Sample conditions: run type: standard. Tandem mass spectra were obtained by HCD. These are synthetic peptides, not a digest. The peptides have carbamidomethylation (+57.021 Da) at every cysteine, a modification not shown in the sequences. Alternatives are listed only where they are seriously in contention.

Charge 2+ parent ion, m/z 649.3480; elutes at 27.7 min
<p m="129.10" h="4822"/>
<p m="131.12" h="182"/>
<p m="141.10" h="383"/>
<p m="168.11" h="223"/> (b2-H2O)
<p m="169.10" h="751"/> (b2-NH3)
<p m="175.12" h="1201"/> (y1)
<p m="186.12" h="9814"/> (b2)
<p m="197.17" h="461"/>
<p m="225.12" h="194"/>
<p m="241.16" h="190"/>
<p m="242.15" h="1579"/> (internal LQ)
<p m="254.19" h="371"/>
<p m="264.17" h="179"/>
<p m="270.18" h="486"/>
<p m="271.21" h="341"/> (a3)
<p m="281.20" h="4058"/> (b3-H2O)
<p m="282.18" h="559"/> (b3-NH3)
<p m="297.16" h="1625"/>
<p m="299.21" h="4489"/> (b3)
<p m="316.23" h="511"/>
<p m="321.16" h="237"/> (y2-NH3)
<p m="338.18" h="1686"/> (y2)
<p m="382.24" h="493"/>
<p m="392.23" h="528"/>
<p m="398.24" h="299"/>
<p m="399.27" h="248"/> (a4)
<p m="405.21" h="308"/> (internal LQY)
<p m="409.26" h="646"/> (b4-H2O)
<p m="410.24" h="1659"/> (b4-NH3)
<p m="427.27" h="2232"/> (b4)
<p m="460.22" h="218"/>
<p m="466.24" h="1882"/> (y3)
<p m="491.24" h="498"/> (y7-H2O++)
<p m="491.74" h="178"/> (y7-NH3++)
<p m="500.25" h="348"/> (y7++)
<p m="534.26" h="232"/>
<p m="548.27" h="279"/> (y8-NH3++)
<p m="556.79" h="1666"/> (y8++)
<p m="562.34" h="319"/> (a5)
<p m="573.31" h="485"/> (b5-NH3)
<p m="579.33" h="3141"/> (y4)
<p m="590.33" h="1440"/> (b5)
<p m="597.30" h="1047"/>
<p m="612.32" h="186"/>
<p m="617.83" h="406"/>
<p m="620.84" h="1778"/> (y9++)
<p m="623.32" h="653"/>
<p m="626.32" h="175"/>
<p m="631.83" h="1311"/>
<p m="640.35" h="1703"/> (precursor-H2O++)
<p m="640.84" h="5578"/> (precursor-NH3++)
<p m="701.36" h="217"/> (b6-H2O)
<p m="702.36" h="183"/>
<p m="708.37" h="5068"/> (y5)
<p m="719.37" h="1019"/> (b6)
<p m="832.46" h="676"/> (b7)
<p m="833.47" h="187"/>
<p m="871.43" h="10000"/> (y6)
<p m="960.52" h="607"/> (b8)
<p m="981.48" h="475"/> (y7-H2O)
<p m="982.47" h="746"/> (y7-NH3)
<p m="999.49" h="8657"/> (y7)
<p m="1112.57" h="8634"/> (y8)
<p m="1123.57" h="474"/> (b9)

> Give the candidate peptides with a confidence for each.
GKLQYELQYR
Match confidence: 99%

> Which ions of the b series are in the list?
b2, b3, b4, b5, b6, b7, b8 and b9.

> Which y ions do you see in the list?
y1, y2, y3, y4, y5, y6, y7, y8 and y9.

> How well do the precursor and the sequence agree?
The calculated m/z equals 649.3486; accordingly, the error equals -0.9 ppm.

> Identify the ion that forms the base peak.
m/z 871.43 is due to y6, that is, the last 6 residues (YELQYR), charge 1+.